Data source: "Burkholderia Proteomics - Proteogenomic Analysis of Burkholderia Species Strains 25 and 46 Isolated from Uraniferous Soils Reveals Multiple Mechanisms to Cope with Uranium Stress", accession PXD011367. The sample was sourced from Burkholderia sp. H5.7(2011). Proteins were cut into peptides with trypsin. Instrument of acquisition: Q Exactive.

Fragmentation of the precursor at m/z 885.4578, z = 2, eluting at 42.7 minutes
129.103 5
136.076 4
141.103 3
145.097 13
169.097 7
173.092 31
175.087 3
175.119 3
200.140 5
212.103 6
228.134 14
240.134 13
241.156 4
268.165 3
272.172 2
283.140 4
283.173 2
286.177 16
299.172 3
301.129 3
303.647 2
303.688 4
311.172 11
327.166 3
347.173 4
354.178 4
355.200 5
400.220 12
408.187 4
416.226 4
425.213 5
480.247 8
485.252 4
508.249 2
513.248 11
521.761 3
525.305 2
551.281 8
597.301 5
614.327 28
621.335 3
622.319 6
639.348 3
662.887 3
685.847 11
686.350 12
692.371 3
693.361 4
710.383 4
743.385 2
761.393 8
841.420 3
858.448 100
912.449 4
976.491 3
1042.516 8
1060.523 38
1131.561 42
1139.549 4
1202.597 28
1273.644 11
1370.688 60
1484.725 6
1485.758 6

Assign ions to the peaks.
272.172 y2 | 416.226 y4 | 614.327 y6 | 761.393 y7 | 858.448 y8 | 1060.523 y9 | 1131.561 y10 | 1202.597 y11 | 1273.644 y12 | 1370.688 y13 | 685.847 y13++ | 1484.725 y14 | 173.092 b2 | 286.177 b3 | 400.220 b4 | 639.348 b7 | 710.383 b8 | 597.301 y6-NH3 | 743.385 y7-H2O | 841.420 y8-NH3 | 1042.516 y9-H2O | 521.761 y9-H2O++ | 268.165 b3-H2O | 480.247 b5-NH3 | 551.281 b6-NH3 | 621.335 b7-H2O | 622.319 b7-NH3 | 692.371 b8-H2O | 693.361 b8-NH3 | 1139.549 b11-NH3 | 145.097 a2 | 141.103 int(PA-CO) | 169.097 int(PA) | 200.140 int(LN-CO) | 212.103 int(NP) | 228.134 int(LN) | 240.134 int(PAA) | 283.140 int(NPA) | 299.172 int(ALN) | 311.172 int(PAAA) | 354.178 int(NPAA) | 513.248 int(PAAAW[Oxidation]) | 686.350 y13++ isotope

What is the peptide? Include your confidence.
TALNPAAAW[Oxidation]PFPTGSRP, probability 90%

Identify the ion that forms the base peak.
m/z 858.448 is assigned as y8, that is, the last 8 residues (PFPTGSRP), charge 1+.

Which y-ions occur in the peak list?
y2, y4, y6, y7, y8, y9, y10, y11, y12, y13 and y14.

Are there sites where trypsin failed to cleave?
No.

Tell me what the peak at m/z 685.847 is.
m/z 685.847 = y13++; the last 13 residues (PAAAWPFPTGSRP), charge 2+.